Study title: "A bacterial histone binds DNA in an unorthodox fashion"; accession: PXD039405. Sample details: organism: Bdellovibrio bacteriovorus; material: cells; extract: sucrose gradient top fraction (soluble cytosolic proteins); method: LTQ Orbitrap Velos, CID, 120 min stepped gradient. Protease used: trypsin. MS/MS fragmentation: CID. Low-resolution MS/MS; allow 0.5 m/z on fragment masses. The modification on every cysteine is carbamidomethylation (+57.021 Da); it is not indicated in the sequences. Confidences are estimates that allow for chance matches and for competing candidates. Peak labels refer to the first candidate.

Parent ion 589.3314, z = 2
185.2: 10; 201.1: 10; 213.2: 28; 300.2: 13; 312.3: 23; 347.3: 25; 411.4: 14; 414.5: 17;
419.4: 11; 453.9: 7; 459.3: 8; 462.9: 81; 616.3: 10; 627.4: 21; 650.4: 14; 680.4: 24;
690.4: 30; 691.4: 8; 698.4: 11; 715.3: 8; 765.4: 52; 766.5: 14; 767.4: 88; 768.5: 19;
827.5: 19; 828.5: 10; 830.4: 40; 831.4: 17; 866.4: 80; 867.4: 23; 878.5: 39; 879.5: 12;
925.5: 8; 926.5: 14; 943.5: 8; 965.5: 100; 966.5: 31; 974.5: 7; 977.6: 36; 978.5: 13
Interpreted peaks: 965.5 = y9, 767.4 = y7, 866.4 = y8, 966.5 = y9 isotope, 213.2 = b2, 680.4 = y6, 312.3 = b3, 867.4 = y8 isotope, 627.4 = b6, 827.5 = b8-H2O, 768.5 = y7 isotope, 411.4 = b4, 698.4 = b7, 185.2 = a2, 828.5 = b8-H2O isotope, 974.5 = b9
Suggested sequence: VLVVSEAFEGK
Est. probability: 90%
Calculated mass: 1176.6390 Da; Mass error: +7.8 ppm; Intensity explained: 51%; Bonds covered: 7 of 10; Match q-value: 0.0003; Protein: BolA-like protein (bolA, Q6MND0); Position in protein: 42-52; Species: Bdellovibrio bacteriovorus